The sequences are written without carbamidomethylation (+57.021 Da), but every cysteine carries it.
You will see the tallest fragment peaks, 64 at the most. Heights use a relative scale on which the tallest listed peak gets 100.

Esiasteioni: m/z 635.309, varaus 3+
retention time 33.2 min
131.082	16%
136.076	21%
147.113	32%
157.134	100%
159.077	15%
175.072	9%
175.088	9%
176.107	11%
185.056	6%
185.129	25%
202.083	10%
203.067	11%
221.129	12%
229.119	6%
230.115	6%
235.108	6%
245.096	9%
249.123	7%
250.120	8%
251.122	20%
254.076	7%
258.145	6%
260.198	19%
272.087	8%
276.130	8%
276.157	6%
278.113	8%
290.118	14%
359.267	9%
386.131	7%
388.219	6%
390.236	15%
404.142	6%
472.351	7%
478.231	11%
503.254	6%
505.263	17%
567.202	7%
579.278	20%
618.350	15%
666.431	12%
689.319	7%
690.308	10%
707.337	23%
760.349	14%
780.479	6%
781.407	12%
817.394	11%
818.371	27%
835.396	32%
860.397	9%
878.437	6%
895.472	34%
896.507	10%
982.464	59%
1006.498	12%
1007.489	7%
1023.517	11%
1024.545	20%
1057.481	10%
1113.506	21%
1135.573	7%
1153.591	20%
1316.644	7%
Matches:
- AIDSSNYEEN(+0.98)NGHLVIK, more likely than not, 65%
- AIDSSNYEENN(+0.98)GHLVIK, less likely, 30%
The peaks do not settle the modification site.
Measured neutral mass: 1902.905 Da
Peak assignments, taking the likeliest candidate: {"136.08": "imm. Y", "147.11": "y1+", "157.13": "a2+", "185.13": "b2+", "260.20": "y2+", "359.27": "y3+", "404.14": "internal DSSN", "472.35": "y4+", "666.43": "y6+", "707.34": "y12-NH3++", "780.48": "y7+", "860.40": "y15++", "1024.55": "y9+", "1135.57": "y10-H2O+", "1153.59": "y10+", "1316.64": "y11+"}

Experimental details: The proteins underwent trypsin digestion. Fragmentation was carried out by HCD.